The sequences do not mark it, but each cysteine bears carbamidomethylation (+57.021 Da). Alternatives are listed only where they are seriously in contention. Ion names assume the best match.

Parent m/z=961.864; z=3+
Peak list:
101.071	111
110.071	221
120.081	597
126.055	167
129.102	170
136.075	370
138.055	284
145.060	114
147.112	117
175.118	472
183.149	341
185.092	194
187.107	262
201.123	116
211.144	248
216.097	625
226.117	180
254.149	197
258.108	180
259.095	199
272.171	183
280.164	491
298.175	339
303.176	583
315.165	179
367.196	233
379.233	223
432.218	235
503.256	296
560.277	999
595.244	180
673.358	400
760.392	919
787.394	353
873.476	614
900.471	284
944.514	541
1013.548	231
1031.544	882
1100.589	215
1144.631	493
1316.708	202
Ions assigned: 175.118 = y(1) +R, 303.176 = y(2) +Q, 432.218 = y(3) +E, 673.358 = y(6) +LGA, 760.392 = y(7) +S, 873.476 = y(8) +L, 944.514 = y(9) +A, 1031.544 = y(10) +S, 1144.631 = y(11) +L, 1316.708 = y(13) +TA, 145.060 = b(2) +SG, 216.097 = b(3) +A, 315.165 = b(4) +V, 787.394 = b(9), 900.471 = b(10) +L, 1100.589 = b(12) +LS, 183.149 = internal PL-CO, 185.092 = internal SP, 187.107 = internal VS, 201.123 = internal LS, 211.144 = internal PL, 258.108 = internal EQ, 280.164 = internal LSP-H2O, 298.175 = internal LSP, 101.071 = Q immonium
Candidates, best first:
* SGAVSTGNILLSPLSVATALSALSLGAEQR [0.99]
Modifications: none
Elemental formula: C124H215N35O43
Backbone bonds with an ion: 16 of 29
Taxon: Rattus norvegicus
Residues the ladder does not order: S1-G2, S5-I9, L11-S12, P13-A17, T18-A19, L25-A27

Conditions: Organism: Rattus norvegicus. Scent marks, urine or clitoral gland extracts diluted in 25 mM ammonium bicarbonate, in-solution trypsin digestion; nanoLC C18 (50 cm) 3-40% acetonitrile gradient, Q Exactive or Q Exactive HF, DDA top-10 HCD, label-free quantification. The sample: method: nanoLC-MS/MS, data-dependent acquisition, label-free. The peptides come from proteins digested with trypsin.